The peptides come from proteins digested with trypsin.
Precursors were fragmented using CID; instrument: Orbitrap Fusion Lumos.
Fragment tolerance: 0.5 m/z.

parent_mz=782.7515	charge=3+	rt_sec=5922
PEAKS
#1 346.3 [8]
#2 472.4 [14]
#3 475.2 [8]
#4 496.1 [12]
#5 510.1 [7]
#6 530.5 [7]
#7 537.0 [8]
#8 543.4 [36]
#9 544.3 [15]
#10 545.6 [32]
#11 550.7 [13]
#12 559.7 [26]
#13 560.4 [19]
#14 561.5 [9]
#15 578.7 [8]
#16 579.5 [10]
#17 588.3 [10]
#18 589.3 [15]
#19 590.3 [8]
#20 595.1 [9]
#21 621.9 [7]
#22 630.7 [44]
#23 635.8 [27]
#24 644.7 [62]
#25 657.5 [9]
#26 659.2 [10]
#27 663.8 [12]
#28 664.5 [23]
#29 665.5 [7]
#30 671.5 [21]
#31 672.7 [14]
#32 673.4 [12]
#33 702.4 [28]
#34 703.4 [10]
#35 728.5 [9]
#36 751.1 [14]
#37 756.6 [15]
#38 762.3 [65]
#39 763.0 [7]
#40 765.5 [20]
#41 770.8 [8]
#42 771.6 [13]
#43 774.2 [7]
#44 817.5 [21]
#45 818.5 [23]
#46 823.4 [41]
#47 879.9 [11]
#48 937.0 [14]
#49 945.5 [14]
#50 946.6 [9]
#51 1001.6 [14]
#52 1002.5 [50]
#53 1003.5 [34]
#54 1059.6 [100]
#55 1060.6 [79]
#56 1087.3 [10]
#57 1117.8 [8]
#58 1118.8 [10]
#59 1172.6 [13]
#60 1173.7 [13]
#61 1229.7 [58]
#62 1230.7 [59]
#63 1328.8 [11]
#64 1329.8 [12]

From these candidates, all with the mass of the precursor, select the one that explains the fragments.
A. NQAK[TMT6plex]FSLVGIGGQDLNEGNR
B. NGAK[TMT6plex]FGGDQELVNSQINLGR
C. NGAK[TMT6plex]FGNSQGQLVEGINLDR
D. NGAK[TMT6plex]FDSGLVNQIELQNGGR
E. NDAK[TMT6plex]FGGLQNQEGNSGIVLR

A, which is NQAK[TMT6plex]FSLVGIGGQDLNEGNR. Matches (b and y ions) = 25 for A, 4 for B, 5 for C, 3 for D and 6 for E.

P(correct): 0.99
Peak annotations:
346.3,y3
475.2,y4
589.3,y5
702.4,y6
817.5,y7
945.5,y8
1002.5,y9
1059.6,y10
530.5,y10^2
1172.6,y11
1229.7,y12
1328.8,y13
671.5,b4
818.5,b5
510.1,b7^2
1117.8,b8
559.7,b8^2
644.7,b10^2
823.4,b14^2
879.9,b15^2
756.6,b13-H2O^2 or y15-NH3^2
703.4,y6 13C
946.6,y8 13C
1003.5,y9 13C
1060.6,y10 13C